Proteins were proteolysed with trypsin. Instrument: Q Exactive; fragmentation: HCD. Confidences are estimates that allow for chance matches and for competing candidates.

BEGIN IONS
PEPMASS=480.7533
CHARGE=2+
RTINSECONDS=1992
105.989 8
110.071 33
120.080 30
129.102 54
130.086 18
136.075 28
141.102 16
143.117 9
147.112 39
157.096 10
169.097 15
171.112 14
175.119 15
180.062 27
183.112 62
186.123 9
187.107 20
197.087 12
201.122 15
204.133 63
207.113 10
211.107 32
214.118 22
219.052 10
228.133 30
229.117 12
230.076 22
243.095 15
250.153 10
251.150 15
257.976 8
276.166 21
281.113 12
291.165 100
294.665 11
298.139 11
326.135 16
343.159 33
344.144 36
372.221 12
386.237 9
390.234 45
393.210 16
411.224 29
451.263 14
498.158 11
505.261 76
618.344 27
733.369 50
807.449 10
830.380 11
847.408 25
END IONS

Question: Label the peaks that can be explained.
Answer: 147.112 = y1, 204.133 = y2, 291.165 = y3, 390.234 = y4, 505.261 = y5, 618.344 = y6, 733.369 = y7, 847.408 = y8, 228.133 = b2, 343.159 = b3, 129.102 = y1-H2O, 130.086 = y1-NH3, 186.123 = y2-H2O, 187.107 = y2-NH3, 372.221 = y4-H2O, 830.380 = y8-NH3, 211.107 = b2-NH3, 326.135 = b3-NH3, 201.122 = internal DI-CO, 229.117 = internal DI, 230.076 = internal ND, 344.144 = internal DID

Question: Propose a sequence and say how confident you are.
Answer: LNDIDVSGK 0.99

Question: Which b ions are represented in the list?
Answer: b2 and b3.

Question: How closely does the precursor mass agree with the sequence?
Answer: The theoretical m/z is 480.7535, which gives an error of -0.3 ppm.

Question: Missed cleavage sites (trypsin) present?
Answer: None present.